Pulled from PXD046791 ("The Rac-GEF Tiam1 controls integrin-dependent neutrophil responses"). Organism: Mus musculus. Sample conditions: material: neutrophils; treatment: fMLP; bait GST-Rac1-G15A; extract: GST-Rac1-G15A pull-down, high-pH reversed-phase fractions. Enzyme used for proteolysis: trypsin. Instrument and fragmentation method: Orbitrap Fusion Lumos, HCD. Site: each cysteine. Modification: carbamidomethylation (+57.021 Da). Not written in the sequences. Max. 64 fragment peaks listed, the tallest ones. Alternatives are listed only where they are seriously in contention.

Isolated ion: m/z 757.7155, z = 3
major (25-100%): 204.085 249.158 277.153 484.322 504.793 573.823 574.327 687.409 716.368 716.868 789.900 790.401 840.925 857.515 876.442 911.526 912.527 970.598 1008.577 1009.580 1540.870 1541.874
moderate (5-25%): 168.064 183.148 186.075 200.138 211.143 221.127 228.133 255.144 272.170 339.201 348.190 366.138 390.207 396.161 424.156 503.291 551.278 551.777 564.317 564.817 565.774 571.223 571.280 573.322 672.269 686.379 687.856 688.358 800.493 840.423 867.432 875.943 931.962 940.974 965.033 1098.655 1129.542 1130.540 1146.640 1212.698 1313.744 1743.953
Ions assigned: 168.064 is HexNAc-2H2O oxonium, 186.075 is HexNAc-H2O oxonium, 200.138 is a2, 204.085 is HexNAc oxonium, 228.133 is b2, 366.138 is HexHexNAc oxonium, 390.207 is y3, 503.291 is y4, 571.280 is b5, 574.327 is y5, 687.409 is y6, 800.493 is y7, 857.515 is y8, 970.598 is y9, 1098.655 is y10, 1212.698 is y11, 1313.744 is y12, 1540.870 is Y0, 1541.874 is Y0+i, 1743.953 is Y1
Interpretation: N[Glycan:HexNAc2Hex2]LTNQLGLLAINTR, 90%
Mods: an N-glycan of composition HexNAc2Hex2 on N1
Elemental formula: C94H163N23O41
Explained intensity: 30%
Protein: Myeloperoxidase (Mpo, P11247)
Protein positions: 329-342
Measured neutral mass: 2270.125 Da